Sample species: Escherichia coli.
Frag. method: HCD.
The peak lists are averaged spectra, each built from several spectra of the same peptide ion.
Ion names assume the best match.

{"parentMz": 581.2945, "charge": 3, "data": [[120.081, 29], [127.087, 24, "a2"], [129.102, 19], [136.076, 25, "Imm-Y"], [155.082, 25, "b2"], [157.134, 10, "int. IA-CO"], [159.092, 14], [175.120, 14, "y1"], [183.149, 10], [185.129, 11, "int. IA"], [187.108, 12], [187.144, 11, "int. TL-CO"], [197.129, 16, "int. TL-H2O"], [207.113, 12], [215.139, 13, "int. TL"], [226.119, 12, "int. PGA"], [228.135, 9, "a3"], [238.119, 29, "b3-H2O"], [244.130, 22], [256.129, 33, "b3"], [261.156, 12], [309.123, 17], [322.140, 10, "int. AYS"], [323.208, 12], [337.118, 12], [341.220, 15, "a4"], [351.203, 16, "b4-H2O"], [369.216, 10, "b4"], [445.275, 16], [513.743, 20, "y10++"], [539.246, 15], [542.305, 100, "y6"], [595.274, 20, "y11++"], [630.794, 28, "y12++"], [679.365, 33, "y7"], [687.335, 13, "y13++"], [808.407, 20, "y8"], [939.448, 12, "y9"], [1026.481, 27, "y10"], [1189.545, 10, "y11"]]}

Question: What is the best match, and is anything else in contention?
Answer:
  GPTLIAYSMEHPGAAAR - 99%

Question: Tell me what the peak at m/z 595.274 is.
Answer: That's y11++ at m/z 595.274, in other words the last 11 residues (YSMEHPGAAAR), charge 2+.